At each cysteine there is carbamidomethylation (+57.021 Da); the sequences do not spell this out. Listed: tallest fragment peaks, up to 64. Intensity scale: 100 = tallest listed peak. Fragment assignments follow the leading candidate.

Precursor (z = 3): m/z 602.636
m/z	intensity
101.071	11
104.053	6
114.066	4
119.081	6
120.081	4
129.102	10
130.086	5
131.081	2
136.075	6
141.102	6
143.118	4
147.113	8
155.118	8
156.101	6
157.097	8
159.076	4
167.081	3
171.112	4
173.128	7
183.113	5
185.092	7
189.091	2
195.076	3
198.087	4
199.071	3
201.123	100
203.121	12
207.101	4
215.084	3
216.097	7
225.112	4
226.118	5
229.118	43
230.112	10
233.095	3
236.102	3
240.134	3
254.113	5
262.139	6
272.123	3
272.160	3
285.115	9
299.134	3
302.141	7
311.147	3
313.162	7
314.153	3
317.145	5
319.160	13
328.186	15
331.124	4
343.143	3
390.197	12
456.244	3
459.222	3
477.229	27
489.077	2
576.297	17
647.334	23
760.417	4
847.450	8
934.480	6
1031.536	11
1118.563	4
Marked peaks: 147.113 = y1, 262.139 = y2, 319.160 = y3, 390.197 = y4, 477.229 = y5, 576.297 = y6, 647.334 = y7, 760.417 = y8, 847.450 = y9, 934.480 = y10, 1031.536 = y11, 1118.563 = y12, 229.118 = b2, 328.186 = b3, 459.222 = b4, 129.102 = y1-18, 130.086 = y1-17, 230.112 = y5-18(2+), 201.123 = a2, 131.081 = internal SA-28, 143.118 = internal AV-28, 157.097 = internal SP-28, 159.076 = internal SA, 167.081 = internal SP-18, 171.112 = internal AV, 185.092 = internal SP, 198.087 = internal QS-18, 215.084 = internal MT-18, 216.097 = internal QS, 233.095 = internal MT, 254.113 = internal SPS-18, 272.123 = internal SPS, 272.160 = internal SLA, 299.134 = internal TQS-18, 317.145 = internal TQS, 331.124 = internal SAGD, 456.244 = internal PSSLA, 101.071 = Q immonium, 104.053 = M immonium
Rank 1: DIVMTQSPSSLAVSAGDK - 99%
Mods: none; Matched intensity: 77%; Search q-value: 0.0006; Specificity: one end was not made by the enzyme

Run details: Biological source: Rattus norvegicus. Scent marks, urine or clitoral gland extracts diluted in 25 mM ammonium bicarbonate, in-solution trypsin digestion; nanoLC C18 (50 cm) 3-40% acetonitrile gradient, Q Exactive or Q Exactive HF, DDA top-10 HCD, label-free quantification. Sample conditions: method: nanoLC-MS/MS, data-dependent acquisition, label-free. Protease for the digest: trypsin.